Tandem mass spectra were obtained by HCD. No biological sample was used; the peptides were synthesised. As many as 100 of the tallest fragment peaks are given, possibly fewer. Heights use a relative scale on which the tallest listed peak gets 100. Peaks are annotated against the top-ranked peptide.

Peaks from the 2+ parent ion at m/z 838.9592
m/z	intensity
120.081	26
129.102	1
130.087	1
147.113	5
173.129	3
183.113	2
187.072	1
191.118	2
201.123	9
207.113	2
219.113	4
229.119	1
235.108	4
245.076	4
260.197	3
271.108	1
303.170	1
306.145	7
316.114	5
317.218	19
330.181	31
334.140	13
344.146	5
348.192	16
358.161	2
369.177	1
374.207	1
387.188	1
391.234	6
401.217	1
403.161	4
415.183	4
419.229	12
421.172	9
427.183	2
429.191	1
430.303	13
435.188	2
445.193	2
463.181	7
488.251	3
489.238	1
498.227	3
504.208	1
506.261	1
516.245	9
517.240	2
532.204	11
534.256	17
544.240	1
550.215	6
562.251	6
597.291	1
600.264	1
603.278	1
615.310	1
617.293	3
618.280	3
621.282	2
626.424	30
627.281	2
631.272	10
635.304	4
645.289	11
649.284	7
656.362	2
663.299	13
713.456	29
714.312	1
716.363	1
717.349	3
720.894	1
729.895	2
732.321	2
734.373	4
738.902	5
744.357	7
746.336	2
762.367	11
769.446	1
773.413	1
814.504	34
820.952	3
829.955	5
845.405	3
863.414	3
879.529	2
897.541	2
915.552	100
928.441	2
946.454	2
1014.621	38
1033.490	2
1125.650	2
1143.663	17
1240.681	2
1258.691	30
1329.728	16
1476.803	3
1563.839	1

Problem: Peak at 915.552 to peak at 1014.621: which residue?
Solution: Measured gap 99.069 versus residue mass 99.068: a match to valine (V).

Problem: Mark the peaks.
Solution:
imm F: 120.081
y1-H2O: 129.102
y1-NH3: 130.087
y1: 147.113
a2: 173.129
b2-H2O: 183.113
int AD: 187.072
int FA-CO: 191.118
b2: 201.123
int SF-CO: 207.113
int FA: 219.113
int EV: 229.119
int SF: 235.108
int DE: 245.076
y2: 260.197
int SFA: 306.145
int ADE: 316.114
y3: 317.218
b3-H2O: 330.181
int FAD: 334.140
int DEV: 344.146
b3: 348.192
int TTSP: 387.188
a4: 391.234
b4-H2O: 401.217
int ADEV: 415.183
b4: 419.229
int SFAD: 421.172
y4: 430.303
int DEVT: 445.193
int FADE: 463.181
a5: 506.261
b5-H2O: 516.245
b5: 534.256
y6: 626.424
a6: 635.304
b6-H2O: 645.289
y13-H2O++: 656.362
b6: 663.299
y7: 713.456
y14-H2O++: 729.895
a7: 734.373
y14++: 738.902
b7-H2O: 744.357
b7: 762.367
y15-H2O++: 773.413
y8: 814.504
parent-H2O++: 829.955
b8-H2O: 845.405
b8: 863.414
y9-H2O: 897.541
y9: 915.552
b9-H2O: 946.454
y10: 1014.621
b10-H2O: 1033.490
y11-H2O: 1125.650
y11: 1143.663
y12-H2O: 1240.681
y12: 1258.691
y13: 1329.728
y14: 1476.803
y15: 1563.839

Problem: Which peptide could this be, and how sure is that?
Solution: LSFADEVTTSPVLGLK - firm